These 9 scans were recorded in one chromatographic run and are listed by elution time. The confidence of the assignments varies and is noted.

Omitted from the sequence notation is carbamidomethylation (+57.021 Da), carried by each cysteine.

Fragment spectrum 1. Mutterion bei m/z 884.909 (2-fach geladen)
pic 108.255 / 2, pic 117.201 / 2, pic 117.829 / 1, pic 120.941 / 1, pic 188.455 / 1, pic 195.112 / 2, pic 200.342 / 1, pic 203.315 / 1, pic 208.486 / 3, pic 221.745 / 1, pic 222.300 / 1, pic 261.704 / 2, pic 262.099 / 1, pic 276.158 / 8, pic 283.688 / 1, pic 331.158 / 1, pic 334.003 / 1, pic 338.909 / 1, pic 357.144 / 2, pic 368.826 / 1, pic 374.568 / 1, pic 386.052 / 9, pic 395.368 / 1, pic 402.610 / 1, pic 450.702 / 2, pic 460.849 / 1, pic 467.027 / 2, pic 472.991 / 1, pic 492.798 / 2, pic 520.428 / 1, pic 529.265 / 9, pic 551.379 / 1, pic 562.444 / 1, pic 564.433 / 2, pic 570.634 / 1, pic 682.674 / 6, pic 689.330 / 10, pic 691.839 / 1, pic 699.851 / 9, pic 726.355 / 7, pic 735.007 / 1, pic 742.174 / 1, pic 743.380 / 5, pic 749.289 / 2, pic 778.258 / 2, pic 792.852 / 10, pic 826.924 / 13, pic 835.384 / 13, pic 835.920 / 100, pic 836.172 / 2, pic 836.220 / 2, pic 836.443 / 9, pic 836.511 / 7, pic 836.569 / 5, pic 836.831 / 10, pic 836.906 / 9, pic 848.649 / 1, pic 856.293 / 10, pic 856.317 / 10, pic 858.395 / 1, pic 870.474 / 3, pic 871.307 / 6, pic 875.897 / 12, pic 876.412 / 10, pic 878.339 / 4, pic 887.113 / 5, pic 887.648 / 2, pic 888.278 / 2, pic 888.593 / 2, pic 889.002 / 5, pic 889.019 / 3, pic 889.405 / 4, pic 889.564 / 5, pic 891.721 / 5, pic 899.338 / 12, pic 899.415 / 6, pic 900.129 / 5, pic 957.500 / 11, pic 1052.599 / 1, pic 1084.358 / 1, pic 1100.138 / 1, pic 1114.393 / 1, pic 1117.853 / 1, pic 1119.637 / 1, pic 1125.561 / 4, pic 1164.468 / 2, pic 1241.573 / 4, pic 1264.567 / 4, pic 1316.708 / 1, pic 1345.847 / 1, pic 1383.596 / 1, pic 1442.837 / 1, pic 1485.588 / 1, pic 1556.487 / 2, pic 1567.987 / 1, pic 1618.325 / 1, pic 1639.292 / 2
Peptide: KGDIDNVKSPEET[Phospho]EK, 55%; or KGDIDNVKS[Phospho]PEETEK, 35%
The peaks do not settle the modification site.
Protein: Nucleosome-remodeling factor subunit BPTF (BPTF, Q12830)
Peaks accounted for, taking the likeliest candidate: 835.920 = p-H3PO4²⁺; 899.338 = y7; 875.897 = p-H2O²⁺; 957.500 = b9; 876.412 = p-NH3²⁺; 529.265 = b5; 276.158 = y2; 870.474 = b8

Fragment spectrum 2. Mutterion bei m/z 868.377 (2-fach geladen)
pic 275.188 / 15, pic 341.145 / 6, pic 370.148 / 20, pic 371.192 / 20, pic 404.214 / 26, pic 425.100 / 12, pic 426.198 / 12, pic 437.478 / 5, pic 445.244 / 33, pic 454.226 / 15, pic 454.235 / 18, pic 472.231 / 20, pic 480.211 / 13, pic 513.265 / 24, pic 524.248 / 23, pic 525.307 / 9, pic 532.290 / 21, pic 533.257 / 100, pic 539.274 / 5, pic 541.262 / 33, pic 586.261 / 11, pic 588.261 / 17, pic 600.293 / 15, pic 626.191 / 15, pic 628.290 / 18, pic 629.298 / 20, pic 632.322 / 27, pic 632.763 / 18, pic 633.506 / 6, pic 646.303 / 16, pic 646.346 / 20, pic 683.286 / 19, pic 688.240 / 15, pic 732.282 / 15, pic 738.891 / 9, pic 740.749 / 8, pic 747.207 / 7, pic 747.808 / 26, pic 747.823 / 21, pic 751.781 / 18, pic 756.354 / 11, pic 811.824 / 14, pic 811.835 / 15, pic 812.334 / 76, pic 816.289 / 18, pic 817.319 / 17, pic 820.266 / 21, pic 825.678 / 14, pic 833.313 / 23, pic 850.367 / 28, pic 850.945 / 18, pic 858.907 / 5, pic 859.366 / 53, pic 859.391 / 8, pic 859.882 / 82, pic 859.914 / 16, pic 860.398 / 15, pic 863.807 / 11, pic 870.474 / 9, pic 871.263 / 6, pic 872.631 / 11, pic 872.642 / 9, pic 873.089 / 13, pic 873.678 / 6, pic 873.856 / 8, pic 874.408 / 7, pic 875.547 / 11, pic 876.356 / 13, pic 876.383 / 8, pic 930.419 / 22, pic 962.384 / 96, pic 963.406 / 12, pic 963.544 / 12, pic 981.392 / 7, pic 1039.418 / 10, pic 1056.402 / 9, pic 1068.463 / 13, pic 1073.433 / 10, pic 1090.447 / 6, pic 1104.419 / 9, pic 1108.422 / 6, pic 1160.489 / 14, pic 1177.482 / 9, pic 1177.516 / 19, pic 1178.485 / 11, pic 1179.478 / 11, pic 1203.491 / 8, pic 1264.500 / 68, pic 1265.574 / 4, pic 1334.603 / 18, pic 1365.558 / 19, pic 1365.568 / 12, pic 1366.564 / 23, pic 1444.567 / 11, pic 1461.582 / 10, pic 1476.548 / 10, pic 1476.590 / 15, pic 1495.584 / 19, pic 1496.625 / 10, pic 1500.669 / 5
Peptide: LQETSSQSY[Phospho]VEEQK, 99%
Calculated mass: 1734.7349 Da; Matched intensity: 39%; Bonds covered: 11 of 13; Protein: Protein KRI1 homolog (KRI1, Q8N9T8)
Peaks accounted for: 533.257 = y4; 962.384 = y7; 1264.500 = y10; 859.366 = p-H2O²⁺; 541.262 = b5-H2O; 632.322 = y5; 404.214 = y3; 747.808 = y12²⁺; 1366.564 = y11 13C; 371.192 = b3; 1365.558 = y11; 683.286 = y11²⁺; 632.763 = y10²⁺; 628.290 = b6-H2O; 646.303 = b6; 454.226 = b4-H2O; 811.835 = y13²⁺; 1476.590 = y12-H2O; 756.354 = b7-H2O; 1179.478 = y9 13C2; 1444.567 = b12-NH3; 1178.485 = y9 13C; 1073.433 = y8-NH3; 1461.582 = b12; 1104.419 = b9; 1177.482 = y9; 1203.491 = b10; 1090.447 = y8

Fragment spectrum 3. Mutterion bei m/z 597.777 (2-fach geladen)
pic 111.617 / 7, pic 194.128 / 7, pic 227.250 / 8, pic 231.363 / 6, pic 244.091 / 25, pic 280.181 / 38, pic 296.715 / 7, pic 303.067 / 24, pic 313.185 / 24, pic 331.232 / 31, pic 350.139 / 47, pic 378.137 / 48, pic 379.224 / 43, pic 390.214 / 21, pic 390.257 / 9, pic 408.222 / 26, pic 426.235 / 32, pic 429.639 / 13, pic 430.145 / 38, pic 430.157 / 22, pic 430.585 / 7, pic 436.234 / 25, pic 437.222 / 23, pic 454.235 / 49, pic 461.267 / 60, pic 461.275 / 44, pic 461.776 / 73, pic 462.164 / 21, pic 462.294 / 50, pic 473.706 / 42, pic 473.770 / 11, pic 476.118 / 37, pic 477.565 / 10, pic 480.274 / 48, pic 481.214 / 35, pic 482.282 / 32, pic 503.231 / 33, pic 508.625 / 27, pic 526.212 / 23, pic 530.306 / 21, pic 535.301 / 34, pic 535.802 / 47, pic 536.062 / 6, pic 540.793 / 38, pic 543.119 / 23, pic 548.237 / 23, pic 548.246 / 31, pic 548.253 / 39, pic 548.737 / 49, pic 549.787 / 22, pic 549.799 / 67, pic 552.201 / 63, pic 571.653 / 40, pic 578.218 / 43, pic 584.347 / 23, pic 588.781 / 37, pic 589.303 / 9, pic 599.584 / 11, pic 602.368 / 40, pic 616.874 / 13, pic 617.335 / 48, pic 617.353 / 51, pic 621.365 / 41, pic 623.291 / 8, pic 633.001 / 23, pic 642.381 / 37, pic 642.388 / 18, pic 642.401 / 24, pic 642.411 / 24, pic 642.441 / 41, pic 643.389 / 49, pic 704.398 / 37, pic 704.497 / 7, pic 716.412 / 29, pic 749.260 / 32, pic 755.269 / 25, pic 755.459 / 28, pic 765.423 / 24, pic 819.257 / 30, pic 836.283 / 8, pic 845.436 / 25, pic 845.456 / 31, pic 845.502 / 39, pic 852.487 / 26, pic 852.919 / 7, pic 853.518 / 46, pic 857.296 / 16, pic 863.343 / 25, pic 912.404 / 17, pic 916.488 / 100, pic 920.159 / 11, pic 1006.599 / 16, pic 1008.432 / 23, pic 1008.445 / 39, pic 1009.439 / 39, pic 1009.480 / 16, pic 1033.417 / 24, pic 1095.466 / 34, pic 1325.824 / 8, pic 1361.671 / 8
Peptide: VSY[Phospho]YENVIK, 85%; or VSYY[Phospho]ENVIK, 5%
The peaks do not settle the modification site.
Calculated mass: 1193.5370 Da; Matched intensity: 9%; Bonds covered: 4 of 8; Protein: Tyrosine--tRNA ligase, cytoplasmic (YARS1, P54577)
Peaks accounted for, taking the likeliest candidate: 1008.445 = y7; 430.145 = b3; 588.781 = p-H2O²⁺; 1095.466 = y8; 819.257 = b6-NH3; 765.423 = y6; 584.347 = y5-H2O; 548.237 = y8²⁺; 836.283 = b6

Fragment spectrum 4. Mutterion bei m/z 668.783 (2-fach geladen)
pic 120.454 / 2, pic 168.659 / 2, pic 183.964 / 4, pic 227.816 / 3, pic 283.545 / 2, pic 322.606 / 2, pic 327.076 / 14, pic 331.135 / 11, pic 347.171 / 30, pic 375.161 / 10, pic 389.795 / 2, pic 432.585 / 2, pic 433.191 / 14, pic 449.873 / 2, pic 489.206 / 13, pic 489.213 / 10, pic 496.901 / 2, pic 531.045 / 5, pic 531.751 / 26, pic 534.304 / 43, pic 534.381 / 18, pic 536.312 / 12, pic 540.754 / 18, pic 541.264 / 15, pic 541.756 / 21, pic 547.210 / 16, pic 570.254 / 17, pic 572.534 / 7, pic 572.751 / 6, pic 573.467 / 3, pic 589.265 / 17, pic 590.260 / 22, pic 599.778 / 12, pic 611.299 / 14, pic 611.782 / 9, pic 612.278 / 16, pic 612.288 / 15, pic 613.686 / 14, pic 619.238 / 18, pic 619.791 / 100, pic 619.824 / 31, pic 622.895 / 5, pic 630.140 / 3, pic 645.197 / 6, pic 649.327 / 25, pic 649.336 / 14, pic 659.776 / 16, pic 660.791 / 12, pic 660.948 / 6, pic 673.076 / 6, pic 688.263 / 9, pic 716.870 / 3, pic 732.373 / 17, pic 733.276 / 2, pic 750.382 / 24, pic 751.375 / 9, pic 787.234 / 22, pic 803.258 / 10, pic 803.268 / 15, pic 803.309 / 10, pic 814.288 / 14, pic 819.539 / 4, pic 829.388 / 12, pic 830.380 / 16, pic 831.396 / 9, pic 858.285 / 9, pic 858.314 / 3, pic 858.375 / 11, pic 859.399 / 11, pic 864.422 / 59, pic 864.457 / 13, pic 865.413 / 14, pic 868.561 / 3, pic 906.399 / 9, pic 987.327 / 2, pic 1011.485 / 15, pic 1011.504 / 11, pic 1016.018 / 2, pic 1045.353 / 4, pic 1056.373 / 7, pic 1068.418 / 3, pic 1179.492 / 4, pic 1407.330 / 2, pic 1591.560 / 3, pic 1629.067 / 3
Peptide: SAS[Phospho]FNTDPYVR, 60%; or S[Phospho]ASFNTDPYVR, 35%
The peaks do not settle the modification site.
Protein: Protein argonaute-2 (AGO2, Q9UKV8)
Peaks accounted for, taking the likeliest candidate: 619.791 = p-H3PO4²⁺; 864.422 = y7; 534.304 = y4; 649.327 = y5; 750.382 = y6; 590.260 = b6-H3PO4; 540.754 = y9-H3PO4²⁺; 732.373 = y6-H2O; 659.776 = p-H2O²⁺; 1011.485 = y8; 489.206 = b5-H3PO4; 803.258 = b7; 375.161 = b4-H3PO4; 1045.353 = b9-H2O

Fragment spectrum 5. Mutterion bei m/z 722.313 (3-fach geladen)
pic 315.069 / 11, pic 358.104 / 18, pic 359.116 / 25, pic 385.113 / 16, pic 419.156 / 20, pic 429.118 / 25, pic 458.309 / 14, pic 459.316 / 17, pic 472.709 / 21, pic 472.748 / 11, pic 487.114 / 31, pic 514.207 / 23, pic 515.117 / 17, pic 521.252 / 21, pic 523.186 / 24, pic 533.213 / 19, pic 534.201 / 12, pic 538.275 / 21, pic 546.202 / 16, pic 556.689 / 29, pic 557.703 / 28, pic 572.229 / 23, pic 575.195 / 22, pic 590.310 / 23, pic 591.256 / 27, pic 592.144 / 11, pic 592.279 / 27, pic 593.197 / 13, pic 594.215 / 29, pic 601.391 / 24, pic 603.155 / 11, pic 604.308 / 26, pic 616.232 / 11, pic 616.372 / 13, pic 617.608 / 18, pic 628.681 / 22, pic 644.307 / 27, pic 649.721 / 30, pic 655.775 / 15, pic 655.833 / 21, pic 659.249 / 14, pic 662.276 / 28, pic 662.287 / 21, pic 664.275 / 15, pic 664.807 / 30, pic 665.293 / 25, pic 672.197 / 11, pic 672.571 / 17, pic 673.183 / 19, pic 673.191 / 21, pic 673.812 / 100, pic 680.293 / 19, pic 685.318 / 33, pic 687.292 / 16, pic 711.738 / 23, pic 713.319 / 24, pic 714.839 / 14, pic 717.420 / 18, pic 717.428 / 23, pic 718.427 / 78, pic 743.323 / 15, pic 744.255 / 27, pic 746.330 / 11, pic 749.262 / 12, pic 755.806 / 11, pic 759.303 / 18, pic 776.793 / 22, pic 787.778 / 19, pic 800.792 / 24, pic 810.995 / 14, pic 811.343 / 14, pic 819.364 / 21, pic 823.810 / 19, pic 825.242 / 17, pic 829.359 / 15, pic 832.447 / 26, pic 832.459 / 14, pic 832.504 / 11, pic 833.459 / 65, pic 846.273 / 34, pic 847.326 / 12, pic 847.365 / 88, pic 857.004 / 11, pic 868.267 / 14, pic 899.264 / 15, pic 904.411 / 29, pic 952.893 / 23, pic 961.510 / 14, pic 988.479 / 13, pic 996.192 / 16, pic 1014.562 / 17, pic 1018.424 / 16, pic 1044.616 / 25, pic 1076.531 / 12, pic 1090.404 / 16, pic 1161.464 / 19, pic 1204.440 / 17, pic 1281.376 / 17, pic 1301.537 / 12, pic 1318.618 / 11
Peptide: IMDSSQNAY[Phospho]NEDTSALVAR, 90%
Calculated mass: 2163.9144 Da; Matched intensity: 15%; Bonds covered: 8 of 18; Protein: DNA replication complex GINS protein PSF3 (GINS3, Q9BRX5)
Peaks accounted for: 847.365 = b8; 662.276 = b6; 832.447 = y8; 717.428 = y7; 538.275 = y10²⁺; 759.303 = b7-NH3; 1204.440 = b10; 1090.404 = b9; 829.359 = b8-H2O; 743.323 = y13-H2O²⁺; 458.309 = y4; 961.510 = y9; 616.372 = y6; 1301.537 = y11-NH3

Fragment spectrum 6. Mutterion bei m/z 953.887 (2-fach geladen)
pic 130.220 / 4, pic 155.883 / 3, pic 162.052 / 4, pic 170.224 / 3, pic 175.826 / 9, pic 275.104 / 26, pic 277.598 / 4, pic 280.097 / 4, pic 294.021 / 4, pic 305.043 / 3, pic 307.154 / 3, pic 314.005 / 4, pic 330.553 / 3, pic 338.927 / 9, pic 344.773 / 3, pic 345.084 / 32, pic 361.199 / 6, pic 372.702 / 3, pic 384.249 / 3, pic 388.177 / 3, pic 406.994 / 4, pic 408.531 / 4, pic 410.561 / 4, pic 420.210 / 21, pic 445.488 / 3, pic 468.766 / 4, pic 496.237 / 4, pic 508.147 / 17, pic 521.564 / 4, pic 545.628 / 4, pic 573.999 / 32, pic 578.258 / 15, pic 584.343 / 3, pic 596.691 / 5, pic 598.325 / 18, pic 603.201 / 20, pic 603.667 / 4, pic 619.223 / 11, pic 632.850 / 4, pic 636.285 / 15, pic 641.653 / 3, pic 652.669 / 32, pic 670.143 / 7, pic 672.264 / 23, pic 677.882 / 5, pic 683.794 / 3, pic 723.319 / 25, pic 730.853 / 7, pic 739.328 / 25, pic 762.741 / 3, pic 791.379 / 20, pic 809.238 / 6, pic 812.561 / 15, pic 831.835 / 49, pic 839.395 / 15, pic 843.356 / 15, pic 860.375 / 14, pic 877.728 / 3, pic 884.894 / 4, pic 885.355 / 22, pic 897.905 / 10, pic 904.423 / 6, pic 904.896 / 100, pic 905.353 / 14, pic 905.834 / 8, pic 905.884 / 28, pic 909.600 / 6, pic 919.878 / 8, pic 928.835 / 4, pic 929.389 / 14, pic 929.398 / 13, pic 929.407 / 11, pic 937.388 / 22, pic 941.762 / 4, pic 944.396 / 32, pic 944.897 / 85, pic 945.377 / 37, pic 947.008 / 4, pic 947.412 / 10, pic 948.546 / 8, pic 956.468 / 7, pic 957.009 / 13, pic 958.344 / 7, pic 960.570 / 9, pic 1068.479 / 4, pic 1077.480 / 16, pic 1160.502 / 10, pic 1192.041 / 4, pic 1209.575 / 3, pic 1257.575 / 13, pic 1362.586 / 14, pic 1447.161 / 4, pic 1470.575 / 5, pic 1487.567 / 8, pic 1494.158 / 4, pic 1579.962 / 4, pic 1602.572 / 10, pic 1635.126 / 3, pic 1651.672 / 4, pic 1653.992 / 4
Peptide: HCGYTQLS[Phospho]PFSEDSAK, 95%
Calculated mass: 1905.7604 Da; Matched intensity: 34%; Bonds covered: 7 of 15; Protein: Ubiquitin carboxyl-terminal hydrolase 54 (USP54, Q70EL1)
Peaks accounted for: 904.896 = p-H3PO4²⁺; 944.897 = p-H2O²⁺; 831.835 = b15-H3PO4²⁺; 945.377 = p-NH3²⁺; 885.355 = y15²⁺; 420.210 = y4; 843.356 = b7-NH3; 636.285 = y6; 929.389 = b8-H3PO4; 860.375 = b7; 619.223 = b5; 1160.502 = y10; 1602.572 = b13; 1487.567 = b12

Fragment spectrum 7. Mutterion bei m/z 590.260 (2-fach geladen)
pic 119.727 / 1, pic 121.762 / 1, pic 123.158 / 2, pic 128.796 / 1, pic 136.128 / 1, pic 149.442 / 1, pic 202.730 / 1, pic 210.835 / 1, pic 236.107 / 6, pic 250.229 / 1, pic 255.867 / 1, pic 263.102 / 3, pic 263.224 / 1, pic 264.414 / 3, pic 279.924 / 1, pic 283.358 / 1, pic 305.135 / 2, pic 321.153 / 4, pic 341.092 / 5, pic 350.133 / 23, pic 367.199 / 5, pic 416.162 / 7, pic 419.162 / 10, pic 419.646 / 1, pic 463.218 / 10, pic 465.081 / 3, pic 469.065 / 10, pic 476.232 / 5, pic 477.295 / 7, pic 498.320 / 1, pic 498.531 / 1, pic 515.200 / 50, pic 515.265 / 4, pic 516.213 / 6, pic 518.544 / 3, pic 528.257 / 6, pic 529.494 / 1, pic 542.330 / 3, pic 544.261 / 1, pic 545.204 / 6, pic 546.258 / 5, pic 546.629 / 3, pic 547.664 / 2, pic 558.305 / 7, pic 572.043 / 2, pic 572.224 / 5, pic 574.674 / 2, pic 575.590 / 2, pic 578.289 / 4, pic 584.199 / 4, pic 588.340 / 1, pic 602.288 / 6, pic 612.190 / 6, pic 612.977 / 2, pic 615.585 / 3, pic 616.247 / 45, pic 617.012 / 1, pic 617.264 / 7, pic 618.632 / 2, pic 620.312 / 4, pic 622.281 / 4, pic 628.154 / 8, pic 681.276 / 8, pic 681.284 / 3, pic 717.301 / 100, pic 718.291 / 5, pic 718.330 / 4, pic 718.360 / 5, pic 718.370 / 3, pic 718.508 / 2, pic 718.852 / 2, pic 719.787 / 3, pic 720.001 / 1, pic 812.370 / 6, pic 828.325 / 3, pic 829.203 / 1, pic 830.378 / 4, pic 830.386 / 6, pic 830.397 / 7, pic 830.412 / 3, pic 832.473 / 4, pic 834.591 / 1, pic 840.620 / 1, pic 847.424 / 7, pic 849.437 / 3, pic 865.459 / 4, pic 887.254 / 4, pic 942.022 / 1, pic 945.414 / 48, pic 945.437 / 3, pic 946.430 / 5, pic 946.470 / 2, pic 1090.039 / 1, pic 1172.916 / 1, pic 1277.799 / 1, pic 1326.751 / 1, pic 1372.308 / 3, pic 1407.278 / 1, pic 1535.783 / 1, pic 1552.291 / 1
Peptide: SFDLTTPY[Phospho]R, 99%
Calculated mass: 1178.5009 Da; Matched intensity: 42%; Bonds covered: 4 of 8; Protein: Arf-GAP with Rho-GAP domain, ANK repeat and PH domain-containing protein 1 (ARAP1, Q96P48)
Peaks accounted for: 717.301 = y5; 515.200 = y3; 616.247 = y4; 350.133 = b3; 463.218 = b4; 812.370 = y6-H2O; 546.258 = b5-H2O; 830.378 = y6; 263.102 = int(FD)

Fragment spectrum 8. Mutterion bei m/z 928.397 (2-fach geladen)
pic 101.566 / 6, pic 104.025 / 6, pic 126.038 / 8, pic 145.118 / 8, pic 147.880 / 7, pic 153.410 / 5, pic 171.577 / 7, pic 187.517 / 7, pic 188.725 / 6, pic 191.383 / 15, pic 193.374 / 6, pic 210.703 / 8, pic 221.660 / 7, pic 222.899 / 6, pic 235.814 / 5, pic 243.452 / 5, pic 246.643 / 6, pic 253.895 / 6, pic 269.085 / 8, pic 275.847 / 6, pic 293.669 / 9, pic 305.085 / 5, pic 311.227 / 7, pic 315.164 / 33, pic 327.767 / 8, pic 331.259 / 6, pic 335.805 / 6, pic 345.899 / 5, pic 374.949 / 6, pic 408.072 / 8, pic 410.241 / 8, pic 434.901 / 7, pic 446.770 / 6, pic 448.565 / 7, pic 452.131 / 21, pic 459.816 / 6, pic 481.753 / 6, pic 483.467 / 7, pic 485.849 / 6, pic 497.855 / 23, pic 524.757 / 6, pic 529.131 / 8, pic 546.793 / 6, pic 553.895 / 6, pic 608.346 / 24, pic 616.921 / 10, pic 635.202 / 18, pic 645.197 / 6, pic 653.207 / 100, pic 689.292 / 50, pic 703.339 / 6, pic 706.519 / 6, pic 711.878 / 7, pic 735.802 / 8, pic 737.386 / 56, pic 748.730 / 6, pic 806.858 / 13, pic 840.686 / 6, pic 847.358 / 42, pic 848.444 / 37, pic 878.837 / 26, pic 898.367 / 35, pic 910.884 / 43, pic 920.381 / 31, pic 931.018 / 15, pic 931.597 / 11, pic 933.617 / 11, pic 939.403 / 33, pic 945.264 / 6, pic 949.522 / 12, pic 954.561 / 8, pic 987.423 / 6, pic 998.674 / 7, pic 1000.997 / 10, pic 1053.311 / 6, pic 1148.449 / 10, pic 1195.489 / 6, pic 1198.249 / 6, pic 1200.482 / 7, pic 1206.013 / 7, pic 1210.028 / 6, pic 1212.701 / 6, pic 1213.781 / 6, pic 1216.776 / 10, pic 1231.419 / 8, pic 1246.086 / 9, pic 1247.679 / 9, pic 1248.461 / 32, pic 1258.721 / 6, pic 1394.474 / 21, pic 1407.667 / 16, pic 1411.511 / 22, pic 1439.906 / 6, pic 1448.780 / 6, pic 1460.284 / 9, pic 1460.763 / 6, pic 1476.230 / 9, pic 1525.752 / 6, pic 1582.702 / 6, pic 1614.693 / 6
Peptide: AY[Phospho]HNSPAY[Phospho]LAYINAK, 90%
Calculated mass: 1854.7743 Da; Matched intensity: 22%; Bonds covered: 4 of 14; Protein: SWI/SNF-related matrix-associated actin-dependent regulator of chromatin subfamily E member 1 (SMARCE1, Q969G3)
Peaks accounted for: 653.207 = b5; 315.164 = y3-NH3; 1248.461 = b10; 608.346 = y5; 1411.511 = b11; 452.131 = b3; 1394.474 = b11-NH3; 635.202 = b5-H2O; 1231.419 = b10-NH3

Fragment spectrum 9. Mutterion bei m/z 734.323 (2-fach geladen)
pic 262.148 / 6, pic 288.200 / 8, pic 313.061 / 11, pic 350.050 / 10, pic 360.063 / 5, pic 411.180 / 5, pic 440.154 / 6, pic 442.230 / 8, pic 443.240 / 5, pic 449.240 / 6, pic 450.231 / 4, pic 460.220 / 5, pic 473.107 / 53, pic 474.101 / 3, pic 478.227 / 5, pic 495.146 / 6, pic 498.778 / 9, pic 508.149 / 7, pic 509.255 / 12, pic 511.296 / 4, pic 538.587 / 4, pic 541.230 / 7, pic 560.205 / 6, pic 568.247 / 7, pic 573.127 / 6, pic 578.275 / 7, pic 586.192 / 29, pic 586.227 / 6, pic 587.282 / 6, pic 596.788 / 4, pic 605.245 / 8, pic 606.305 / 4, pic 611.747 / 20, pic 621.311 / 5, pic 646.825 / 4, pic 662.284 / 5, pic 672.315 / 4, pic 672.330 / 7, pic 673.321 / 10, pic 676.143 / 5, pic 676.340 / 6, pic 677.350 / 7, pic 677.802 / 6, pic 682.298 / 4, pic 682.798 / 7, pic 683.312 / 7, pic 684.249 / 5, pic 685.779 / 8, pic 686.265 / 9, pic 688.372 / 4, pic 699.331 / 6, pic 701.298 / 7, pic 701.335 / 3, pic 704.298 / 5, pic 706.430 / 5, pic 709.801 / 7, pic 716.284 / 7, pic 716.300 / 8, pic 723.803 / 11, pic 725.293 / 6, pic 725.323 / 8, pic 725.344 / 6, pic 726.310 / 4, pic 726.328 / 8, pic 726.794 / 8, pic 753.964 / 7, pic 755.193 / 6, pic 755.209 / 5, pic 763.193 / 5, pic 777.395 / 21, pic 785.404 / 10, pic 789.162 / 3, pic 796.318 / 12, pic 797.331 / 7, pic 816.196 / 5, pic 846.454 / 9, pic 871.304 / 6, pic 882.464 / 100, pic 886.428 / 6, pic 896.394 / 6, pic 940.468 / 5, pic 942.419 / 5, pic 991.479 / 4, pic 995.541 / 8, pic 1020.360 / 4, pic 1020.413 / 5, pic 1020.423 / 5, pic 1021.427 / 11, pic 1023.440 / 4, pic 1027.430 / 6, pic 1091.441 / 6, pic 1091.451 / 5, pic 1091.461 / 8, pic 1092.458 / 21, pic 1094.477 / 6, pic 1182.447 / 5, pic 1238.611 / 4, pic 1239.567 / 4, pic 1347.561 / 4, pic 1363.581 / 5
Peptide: NDY[Phospho]LPLYSSSTK, 90%
Calculated mass: 1466.6330 Da; Matched intensity: 29%; Bonds covered: 5 of 11; Protein: Zinc finger protein 148 (ZNF148, Q9UQR1)
Peaks accounted for: 882.464 = y8; 473.107 = b3; 586.192 = b4; 509.255 = y5; 796.318 = b6; 785.404 = y7; 995.541 = y9; 725.323 = p-H2O²⁺; 672.315 = y6

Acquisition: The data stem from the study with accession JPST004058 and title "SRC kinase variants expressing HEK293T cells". Taxonomy: Homo sapiens. HEK293T cells expressing GFP-fused SRC kinase domain variants were compared with GFP-only control cells. Phosphopeptides were enriched and analysed by phosphoproteomics to study the effects of the variants. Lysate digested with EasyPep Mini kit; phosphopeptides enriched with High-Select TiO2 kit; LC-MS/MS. The sample: strain: HEK293T; material: cell lysate; extract: TiO2 phosphopeptide enrichment. Peptides were produced with trypsin as the protease.